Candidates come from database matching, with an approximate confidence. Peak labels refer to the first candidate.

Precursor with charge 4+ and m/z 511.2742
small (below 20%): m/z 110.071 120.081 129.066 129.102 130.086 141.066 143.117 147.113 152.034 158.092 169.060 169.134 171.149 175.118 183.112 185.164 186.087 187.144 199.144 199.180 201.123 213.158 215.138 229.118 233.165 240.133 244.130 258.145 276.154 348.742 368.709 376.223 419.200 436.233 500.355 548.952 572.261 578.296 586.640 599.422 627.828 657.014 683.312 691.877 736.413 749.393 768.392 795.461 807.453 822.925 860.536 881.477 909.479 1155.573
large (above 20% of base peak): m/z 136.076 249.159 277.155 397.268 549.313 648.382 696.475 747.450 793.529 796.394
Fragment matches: y1 147.113 | y2 276.154 | y9 1155.573 | y9²⁺ 578.296 | y10²⁺ 627.828 | y11²⁺ 691.877 | y12²⁺ 749.393 | y13²⁺ 822.925 | y13³⁺ 548.952 | y14³⁺ 586.640 | b2 186.087 | y1-H2O 129.102 | y1-NH3 130.086 | y2-H2O 258.145 | b2-NH3 169.060 | a2 158.092 | imm(H) 110.071 | imm(F) 120.081
Potential peptides:
  GQVLFDKVC[Carbamidomethyl]EHLNLLEK (probable, 90%)
PTMs: carbamidomethylation on C9
Bonds covered: 9 of 16
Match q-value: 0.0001
Probably co-isolated: DLPPVLLVR (2+), giving y1 175.118 | b2 229.118 | y4 500.355 | y5 599.422 | y6 696.475 | y7 793.529

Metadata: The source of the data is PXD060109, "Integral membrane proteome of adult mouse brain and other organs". Organism of origin: Mus musculus. The sample: genotype: wild type; material: intestine; extract: integral membrane fraction (carbonate-extracted); time: adult. Proteins were cut into peptides with trypsin.